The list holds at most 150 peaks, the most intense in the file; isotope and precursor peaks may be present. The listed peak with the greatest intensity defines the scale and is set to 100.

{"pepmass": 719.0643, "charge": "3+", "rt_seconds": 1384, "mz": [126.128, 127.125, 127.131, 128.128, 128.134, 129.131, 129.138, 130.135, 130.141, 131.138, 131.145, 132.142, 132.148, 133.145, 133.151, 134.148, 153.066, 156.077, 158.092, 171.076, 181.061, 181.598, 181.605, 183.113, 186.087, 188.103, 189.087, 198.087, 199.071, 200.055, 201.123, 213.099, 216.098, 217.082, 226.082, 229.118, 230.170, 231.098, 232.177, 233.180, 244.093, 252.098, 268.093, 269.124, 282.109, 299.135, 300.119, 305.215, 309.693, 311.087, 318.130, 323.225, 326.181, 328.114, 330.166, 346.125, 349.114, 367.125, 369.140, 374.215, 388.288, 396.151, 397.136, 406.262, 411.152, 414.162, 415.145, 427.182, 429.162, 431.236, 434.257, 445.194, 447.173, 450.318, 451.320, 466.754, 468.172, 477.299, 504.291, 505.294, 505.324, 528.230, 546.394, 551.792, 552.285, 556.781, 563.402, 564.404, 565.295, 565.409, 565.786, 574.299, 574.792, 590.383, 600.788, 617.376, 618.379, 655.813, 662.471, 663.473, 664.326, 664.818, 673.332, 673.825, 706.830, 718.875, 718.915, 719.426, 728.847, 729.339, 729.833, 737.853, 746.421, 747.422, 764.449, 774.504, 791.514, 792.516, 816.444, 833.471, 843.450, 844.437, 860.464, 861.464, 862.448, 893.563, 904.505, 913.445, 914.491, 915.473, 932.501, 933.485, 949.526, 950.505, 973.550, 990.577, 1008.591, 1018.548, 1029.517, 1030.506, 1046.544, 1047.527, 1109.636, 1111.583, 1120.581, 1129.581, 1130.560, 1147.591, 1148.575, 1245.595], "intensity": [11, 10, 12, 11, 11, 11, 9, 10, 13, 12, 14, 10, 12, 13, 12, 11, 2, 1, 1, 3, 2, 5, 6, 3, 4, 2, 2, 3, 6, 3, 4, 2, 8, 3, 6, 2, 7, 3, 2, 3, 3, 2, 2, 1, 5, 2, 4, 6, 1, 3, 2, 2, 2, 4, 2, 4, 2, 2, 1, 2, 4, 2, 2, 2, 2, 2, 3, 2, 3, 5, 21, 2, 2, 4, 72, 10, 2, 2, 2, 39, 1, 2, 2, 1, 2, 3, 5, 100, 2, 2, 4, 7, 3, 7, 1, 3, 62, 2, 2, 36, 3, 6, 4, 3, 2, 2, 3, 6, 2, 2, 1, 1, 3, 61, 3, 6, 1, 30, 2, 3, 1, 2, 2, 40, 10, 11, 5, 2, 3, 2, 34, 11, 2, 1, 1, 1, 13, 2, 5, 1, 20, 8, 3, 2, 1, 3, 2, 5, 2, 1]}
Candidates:
- [TMTpro]-EALENANTN[Deamidated]TEVLK[TMTpro], near certain, 99%
Modifications: a TMTpro tag on the N-terminus, deamidation on N9 and a TMTpro tag on K14; Elemental formula: C80[13C]14H157N19[15N]4O33; Calculated mass: 2154.1665 Da; Mass error: +2.1 ppm; Intensity explained: 79%; Bonds covered: 13 of 13; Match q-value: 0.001; Neutral mass: 2154.171 Da
Matched peaks: reporter at 126.13 | reporter at 127.13 | reporter at 127.13 | reporter at 128.13 | reporter at 128.13 | reporter at 129.13 | reporter at 129.14 | reporter at 130.14 | reporter at 130.14 | reporter at 131.14 | reporter at 131.15 | reporter at 132.14 | reporter at 132.15 | reporter at 133.15 | reporter at 133.15 | reporter at 134.15 | int. NA-CO at 158.09 | int. NA at 186.09 | int. NT-CO at 188.10 | int. TN[Deamidated]-CO at 189.09 | int. NT-H2O at 198.09 | int. TN[Deamidated]-H2O at 199.07 | int. EV-CO at 201.12 | int. NT at 216.10 | int. TN[Deamidated] at 217.08 | int. EN-H2O at 226.08 | int. EV at 229.12 | int. TE at 231.10 | int. EN at 244.09 | int. TN[Deamidated]T-H2O at 300.12 | cleaved tag at 305.22 | int. TN[Deamidated]T at 318.13 | int. N[Deamidated]TE-H2O at 328.11 | int. TEV at 330.17 | int. N[Deamidated]TE at 346.13 | a1+ at 406.26 | b1+ at 434.26 | int. N[Deamidated]TEV at 445.19 | int. TN[Deamidated]TE at 447.17 | y1+ at 451.32 | a2+ at 477.30 | b2+ at 505.29 | y2-H2O+ at 546.39 | y2+ at 564.40 | y2+ M+1 at 565.41 | a3+ at 590.38 | b3+ at 618.38 | y3+ at 663.47 | a4+ at 719.43 | b4+ at 747.42 | y4-H2O+ at 774.50 | y4+ at 792.52 | a5+ at 833.47 | b5-H2O+ at 843.45 | b5-NH3+ at 844.44 | b5+ at 861.46 | y5+ at 893.56 | a6+ at 904.51 | b6-H2O+ at 914.49 | b6-NH3+ at 915.47 | b6+ at 932.50 | y6-H2O+ at 990.58 | y6+ at 1008.59 | a7+ at 1018.55 | b7-NH3+ at 1029.52 | b7+ at 1046.54 | y7+ at 1109.64 | b8-H2O+ at 1129.58 | b8-NH3+ at 1130.56 | b8+ at 1147.59 | b9-NH3+ at 1245.60

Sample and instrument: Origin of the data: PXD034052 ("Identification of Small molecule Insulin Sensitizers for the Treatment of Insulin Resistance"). Taxonomy: Mus musculus. The study develops a luminescence-based high-throughput assay for GLUT4 translocation and identifies a small-molecule insulin sensitizer that acts through Unc119 proteins, independently of PPAR. Proteomics samples were TMTpro 16-plex labelled, pooled and fractionated, so each run holds a mix of conditions. Experimental condition: multiplex: pooled TMTpro-16plex channels of mixed experimental conditions. Digestion: trypsin. The instrument was Orbitrap Eclipse, and the fragmentation method was HCD.